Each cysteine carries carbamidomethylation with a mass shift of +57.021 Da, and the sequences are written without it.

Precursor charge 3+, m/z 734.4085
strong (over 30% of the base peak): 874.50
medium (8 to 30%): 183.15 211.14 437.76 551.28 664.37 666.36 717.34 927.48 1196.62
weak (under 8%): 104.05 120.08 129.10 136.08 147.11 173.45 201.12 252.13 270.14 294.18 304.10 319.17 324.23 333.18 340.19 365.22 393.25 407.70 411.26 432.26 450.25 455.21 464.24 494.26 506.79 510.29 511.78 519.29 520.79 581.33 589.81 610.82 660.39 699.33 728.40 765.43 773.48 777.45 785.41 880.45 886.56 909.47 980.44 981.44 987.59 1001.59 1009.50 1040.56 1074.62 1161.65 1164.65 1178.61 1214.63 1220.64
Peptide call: GKEESSVPLLSSIPLLGEAFK (99%)
PTMs: none
Formula: C100H165N23O32
Theoretical neutral mass: 2200.1991 Da
Share of listed intensity explained: 73%
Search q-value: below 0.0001
Protein's organism: Sulfurospirillum multivorans
Precursor neutral mass: 2200.204 Da
Stretches of unproven order: G1-V7
Identified fragments:
- y8, 874.50
- b9, 927.48
- b7, 717.34
- PL-CO internal, 183.15
- PL internal, 211.14
- y8²⁺, 437.76
- y6, 664.37
- y5, 551.28
- b12-H2O, 1196.62
- y11, 1161.65
- PLL internal, 324.23
- b8²⁺, 407.70
- y11²⁺, 581.33
- b10²⁺, 520.79
- y1-H2O, 129.10
- y7, 777.45
- y10, 1074.62
- b10, 1040.56
- immonium F, 120.08
- b12, 1214.63
- b7-H2O, 699.33
- PLLGE internal, 510.29
- y3, 365.22
- parent-H2O³⁺, 728.40
- y9, 987.59
- y1, 147.11
- LS internal, 201.12
- PLLS internal, 411.26
- b9²⁺, 464.24
- b9-H2O, 909.47
- y2, 294.18
- b10-H2O²⁺, 511.78
- y4, 494.26

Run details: Species listed for the study: Sulfurospirillum multivorans and Sulfurospirillum cavolei NBRC 109482. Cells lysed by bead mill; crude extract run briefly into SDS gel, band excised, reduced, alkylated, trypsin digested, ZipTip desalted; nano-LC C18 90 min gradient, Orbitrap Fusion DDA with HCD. Sample details: material: cells; extract: crude extract, short SDS gel cleanup. Enzymatic digestion was performed using trypsin. The instrument in this experiment was Orbitrap Fusion; ions were fragmented by HCD.